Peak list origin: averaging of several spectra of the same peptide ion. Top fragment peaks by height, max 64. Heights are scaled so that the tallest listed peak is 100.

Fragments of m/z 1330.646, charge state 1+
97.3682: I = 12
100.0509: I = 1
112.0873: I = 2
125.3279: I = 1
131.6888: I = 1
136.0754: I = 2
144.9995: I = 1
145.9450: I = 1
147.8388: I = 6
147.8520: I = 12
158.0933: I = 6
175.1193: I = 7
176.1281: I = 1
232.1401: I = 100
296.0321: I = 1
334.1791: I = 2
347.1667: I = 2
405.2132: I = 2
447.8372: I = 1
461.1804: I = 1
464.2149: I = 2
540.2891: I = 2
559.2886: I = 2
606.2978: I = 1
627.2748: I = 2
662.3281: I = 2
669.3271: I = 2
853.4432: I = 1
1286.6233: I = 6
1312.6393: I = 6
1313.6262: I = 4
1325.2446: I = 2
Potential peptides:
  YIGAYTALMDGR, probability 0.99
Mods: none | Calculated monoisotopic mass: 1329.6387 Da | Explained intensity: 68% | Bonds covered: 7 of 11 | Species: Escherichia coli | Order taken from the database: Y1-G3, Y5-T6, A7-L8
Identified fragments: immonium R-NH3 at 112.0873, immonium Y at 136.0754, y1 at 175.1193, y2 at 232.1401, b3 at 334.1791, y3 at 347.1667, b4 at 405.2132, y6 at 662.3281, b6 at 669.3271, b8 at 853.4432, p-H2O at 1312.6393, p-NH3 at 1313.6262

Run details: Sample origin: Escherichia coli. MS2 fragmentation method: HCD.